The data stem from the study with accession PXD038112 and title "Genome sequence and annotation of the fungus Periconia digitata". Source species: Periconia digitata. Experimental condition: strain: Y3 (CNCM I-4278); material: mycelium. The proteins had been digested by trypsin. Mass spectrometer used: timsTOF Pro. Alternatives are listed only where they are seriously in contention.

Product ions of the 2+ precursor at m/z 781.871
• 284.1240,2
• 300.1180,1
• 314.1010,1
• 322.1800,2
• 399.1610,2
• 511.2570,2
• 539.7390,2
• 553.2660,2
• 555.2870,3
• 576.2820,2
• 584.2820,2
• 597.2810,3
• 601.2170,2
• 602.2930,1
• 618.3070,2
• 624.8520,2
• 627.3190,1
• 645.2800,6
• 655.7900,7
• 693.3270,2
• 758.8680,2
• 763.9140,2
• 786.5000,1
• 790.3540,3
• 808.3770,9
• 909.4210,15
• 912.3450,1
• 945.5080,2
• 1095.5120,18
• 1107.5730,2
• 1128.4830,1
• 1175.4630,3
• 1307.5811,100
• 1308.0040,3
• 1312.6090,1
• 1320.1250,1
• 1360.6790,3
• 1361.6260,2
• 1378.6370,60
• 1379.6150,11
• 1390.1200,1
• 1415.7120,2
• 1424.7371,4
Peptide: ALAPDWTEDEIFR - 0.99
Modified residues: none
Chemical formula: C71H103N17O23
Calculated monoisotopic mass: 1561.7413 Da
Bond coverage: 6 of 12
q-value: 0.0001
Measured neutral mass: 1561.727 Da
Stretches of unproven order: A1-L2, P4-D5, E8-E10, I11-R13
Fragment annotation:
808.3770,y6
909.4210,y7
1095.5120,y8
1307.5811,y10
1378.6370,y11
1128.4830,b10
539.7390,y8-NH3 2+
1361.6260,y11-NH3
284.1240,int. APD